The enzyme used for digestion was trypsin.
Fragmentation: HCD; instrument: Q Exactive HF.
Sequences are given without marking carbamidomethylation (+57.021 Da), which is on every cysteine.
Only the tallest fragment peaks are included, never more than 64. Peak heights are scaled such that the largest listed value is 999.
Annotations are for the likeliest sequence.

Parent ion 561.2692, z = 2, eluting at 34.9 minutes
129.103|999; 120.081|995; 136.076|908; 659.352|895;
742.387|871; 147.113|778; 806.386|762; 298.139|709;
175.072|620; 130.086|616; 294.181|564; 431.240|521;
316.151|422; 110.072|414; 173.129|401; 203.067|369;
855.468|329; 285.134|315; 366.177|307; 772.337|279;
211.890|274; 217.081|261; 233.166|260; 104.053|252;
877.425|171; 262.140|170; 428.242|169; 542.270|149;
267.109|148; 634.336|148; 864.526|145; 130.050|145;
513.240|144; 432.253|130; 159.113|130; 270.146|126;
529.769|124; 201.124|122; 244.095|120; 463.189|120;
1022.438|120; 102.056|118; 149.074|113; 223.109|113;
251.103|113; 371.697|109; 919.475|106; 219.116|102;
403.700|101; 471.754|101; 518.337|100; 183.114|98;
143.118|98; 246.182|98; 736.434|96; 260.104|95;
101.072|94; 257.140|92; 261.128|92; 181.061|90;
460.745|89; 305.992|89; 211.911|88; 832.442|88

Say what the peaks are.
147.113 is y1 +K | 294.181 is y2 +F | 431.240 is y3 +H | 659.352 is y5 +VE | 806.386 is y6 +M[Oxidation] | 403.700 is y6^2 | 919.475 is y7 +L | 203.067 is b2 +DS | 316.151 is b3 +L | 463.189 is b4 +M[Oxidation] | 129.103 is y1-H2O | 130.086 is y1-NH3 | 542.270 is y4-H2O | 742.387 is y6-CH4SO | 371.697 is y6-CH4SO^2 | 855.468 is y7-CH4SO | 298.139 is b3-H2O | 175.072 is a2 | 173.129 is internal SL-CO | 183.114 is internal SL-H2O | 201.124 is internal SL | 257.140 is internal HF-CO | 261.128 is internal LM[Oxidation] | 267.109 is internal EH | 285.134 is internal HF | 366.177 is internal VEH | 102.056 is E immonium | 104.053 is M immonium | 110.072 is H immonium | 120.081 is F immonium

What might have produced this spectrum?
DSLM[Oxidation]VEHFK
Posterior probability: 99%

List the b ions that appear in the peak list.
b2, b3 and b4.

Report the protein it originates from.
phosphoserine phosphatase (CD630_03090, Q18D48), residues 17 to 25.